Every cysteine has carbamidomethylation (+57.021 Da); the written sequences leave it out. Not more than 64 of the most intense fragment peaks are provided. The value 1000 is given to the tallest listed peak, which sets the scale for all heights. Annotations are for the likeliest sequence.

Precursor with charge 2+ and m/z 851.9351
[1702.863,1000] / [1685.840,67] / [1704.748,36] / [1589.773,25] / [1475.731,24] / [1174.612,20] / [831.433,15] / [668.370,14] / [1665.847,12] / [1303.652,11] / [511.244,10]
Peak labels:
y6: 668.370
y7: 831.433
y9: 1174.612
y10: 1303.652
y12: 1475.731
y13: 1589.773
b5-H2O: 511.244
precursor: 1702.863
Leading candidate: LNATEEK[+86.0368]YHEALAK 40%
Precursor neutral mass: 1701.856 Da

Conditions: Taxonomy: Mus musculus. The sample: material: kidney. Digestion of the proteins employed trypsin. Instrument = timsTOF Pro. Fragment m/z values are singly charged equivalents where a charge could be assigned, and as recorded otherwise.